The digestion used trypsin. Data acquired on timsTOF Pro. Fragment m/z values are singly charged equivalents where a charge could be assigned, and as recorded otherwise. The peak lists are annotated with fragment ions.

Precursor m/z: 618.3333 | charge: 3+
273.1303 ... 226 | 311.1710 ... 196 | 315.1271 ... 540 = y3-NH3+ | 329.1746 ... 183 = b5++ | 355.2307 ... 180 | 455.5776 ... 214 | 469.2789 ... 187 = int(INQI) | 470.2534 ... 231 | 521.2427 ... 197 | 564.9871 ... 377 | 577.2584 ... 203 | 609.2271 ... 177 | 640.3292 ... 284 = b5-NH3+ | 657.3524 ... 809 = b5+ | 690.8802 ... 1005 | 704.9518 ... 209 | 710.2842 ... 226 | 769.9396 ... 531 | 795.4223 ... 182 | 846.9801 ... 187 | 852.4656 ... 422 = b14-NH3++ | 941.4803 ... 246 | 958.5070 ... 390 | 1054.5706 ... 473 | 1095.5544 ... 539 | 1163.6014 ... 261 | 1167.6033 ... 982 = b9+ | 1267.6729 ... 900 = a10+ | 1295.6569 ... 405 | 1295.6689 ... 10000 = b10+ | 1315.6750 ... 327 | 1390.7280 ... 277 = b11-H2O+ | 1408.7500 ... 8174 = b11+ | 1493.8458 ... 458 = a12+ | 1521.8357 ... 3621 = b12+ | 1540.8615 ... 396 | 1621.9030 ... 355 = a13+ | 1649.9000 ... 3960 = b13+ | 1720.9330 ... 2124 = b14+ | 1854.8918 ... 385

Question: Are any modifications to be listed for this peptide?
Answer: No modifications to list.

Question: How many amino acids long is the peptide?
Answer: Its length is 15 residues.

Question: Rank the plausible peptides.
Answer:
1) ISHYRPWINQILQAN: 95%